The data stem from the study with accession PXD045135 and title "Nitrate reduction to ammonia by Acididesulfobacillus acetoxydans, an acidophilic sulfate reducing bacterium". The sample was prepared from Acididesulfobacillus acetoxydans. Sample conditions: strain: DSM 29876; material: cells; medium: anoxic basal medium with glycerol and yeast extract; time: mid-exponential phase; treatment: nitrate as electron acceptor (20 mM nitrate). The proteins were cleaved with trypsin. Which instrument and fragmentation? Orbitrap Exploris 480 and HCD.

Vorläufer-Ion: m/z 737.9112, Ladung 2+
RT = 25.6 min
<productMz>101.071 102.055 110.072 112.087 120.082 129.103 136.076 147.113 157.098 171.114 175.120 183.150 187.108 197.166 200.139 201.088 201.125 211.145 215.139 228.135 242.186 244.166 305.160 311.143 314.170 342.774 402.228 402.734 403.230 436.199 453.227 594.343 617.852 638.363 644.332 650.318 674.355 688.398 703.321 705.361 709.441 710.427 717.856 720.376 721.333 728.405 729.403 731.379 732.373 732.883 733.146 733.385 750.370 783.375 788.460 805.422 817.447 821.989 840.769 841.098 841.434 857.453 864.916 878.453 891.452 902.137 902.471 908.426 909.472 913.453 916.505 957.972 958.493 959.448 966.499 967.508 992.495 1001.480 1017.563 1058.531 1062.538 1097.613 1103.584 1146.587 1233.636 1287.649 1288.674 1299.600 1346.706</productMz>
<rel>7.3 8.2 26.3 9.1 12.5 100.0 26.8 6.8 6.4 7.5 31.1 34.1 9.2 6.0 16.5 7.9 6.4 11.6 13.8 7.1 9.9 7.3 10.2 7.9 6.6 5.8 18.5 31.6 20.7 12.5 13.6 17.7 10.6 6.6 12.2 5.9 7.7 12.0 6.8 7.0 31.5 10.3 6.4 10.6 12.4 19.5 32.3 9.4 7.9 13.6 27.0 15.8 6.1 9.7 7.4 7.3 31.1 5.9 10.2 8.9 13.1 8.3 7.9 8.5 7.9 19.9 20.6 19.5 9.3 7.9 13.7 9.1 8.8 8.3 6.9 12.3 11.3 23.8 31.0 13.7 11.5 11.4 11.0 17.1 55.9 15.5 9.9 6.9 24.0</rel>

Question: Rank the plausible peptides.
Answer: KLSETVEAEILSR
Match confidence: very high

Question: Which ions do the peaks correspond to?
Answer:
ion	m/z
y11	1233.636
precursor-NH3 2+	729.403
y7	817.447
y1	175.120
y9	1017.563
y12	1346.706
y10	1146.587
y8	916.505
b8-NH3	841.434
y6	688.398
b2	242.186
imm. R-NH3	112.087
imm. E	102.055
internal AEI	314.170

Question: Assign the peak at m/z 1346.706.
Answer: m/z 1346.706 represents y12, namely the last 12 residues (LSETVEAEILSR), charge 1+.